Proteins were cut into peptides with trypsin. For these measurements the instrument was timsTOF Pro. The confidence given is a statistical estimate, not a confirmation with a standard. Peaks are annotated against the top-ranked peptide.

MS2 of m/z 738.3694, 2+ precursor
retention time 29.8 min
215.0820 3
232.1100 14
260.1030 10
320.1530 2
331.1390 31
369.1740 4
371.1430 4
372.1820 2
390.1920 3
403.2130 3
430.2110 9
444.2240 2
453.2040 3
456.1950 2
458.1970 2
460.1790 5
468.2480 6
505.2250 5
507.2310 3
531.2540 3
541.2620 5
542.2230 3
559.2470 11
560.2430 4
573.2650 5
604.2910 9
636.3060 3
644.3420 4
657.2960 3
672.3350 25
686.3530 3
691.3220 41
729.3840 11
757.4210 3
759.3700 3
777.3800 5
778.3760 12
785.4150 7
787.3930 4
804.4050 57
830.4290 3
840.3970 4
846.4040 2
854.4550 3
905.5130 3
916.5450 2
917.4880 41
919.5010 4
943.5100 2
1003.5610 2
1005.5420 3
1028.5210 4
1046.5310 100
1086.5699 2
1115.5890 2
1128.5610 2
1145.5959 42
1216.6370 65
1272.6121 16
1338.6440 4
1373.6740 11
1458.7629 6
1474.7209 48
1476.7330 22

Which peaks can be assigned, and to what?
- 390.19: y(4)
- 505.23: y(5)
- 604.29: y(6)
- 691.32: y(7)
- 804.41: y(8)
- 917.49: y(9)
- 1046.53: y(10)
- 1145.60: y(11)
- 1216.64: y(12)
- 260.10: b(2)
- 331.14: b(3)
- 430.21: b(4)
- 559.25: b(5)
- 672.34: b(6)
- 785.42: b(7)
- 1272.61: b(12)
- 372.18: y(4)-H2O
- 787.39: y(8)-NH3
- 1028.52: y(10)-H2O
- 1128.56: y(11)-NH3
- 854.46: b(8)-H2O
- 232.11: a(2)
- 531.25: a(5)
- 644.34: a(6)
- 757.42: a(7)

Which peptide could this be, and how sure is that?
C[+57.0215]VAVEIISVDEGGK
Confidence in the match: secure

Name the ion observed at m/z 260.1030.
For m/z 260.1030, the assignment is b(2): the first 2 residues (CV), charge 1+.